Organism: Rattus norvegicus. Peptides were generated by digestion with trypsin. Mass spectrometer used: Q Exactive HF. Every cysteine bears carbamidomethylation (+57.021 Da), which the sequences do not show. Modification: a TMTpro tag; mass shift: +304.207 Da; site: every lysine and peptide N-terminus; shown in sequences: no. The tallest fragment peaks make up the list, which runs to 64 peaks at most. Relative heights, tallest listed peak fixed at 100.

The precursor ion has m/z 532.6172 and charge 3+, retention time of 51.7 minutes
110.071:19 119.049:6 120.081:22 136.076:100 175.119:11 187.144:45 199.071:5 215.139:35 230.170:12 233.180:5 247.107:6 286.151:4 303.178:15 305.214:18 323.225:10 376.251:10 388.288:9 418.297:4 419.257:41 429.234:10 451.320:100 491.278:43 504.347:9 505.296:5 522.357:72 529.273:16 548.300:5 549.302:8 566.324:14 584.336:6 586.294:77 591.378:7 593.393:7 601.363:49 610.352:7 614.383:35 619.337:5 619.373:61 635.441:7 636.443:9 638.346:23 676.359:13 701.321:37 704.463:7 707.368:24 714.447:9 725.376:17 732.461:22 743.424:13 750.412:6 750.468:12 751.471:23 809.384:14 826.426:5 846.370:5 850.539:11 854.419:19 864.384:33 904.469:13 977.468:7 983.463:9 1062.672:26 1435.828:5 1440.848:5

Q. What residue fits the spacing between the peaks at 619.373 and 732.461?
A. Taking the difference yields 113.088, in agreement with leucine or isoleucine (L/I), residue mass 113.084.

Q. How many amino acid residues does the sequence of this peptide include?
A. A total of 11 residues.

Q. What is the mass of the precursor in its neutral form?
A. First m/z − 1.00728, then × 3: 1594.830 Da.

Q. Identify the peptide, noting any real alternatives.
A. NLSIYDGPEQR
How sure: very strong

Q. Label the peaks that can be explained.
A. 175.119 -> y1+ | 303.178 -> y2+ | 529.273 -> y4+ | 586.294 -> y5+ | 701.321 -> y6+ | 864.384 -> y7+ | 977.468 -> y8+ | 419.257 -> b1+ | 619.373 -> b3+ | 732.461 -> b4+ | 286.151 -> y2-NH3+ | 846.370 -> y7-H2O+ | 601.363 -> b3-H2O+ | 714.447 -> b4-H2O+ | 504.347 -> a2+ | 591.378 -> a3+ | 704.463 -> a4+ | 136.076 -> imm. Y | 305.214 -> intact tag

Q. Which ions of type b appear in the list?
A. b1, b3 and b4.

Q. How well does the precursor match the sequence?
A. Against the calculated m/z of 532.6165, the error is +1.4 ppm.

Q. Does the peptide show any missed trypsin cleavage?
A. No, none.

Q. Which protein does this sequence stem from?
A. Electron transfer flavoprotein-ubiquinone oxidoreductase, mitochondrial (Etfdh, Q6UPE1), residues 548 to 558.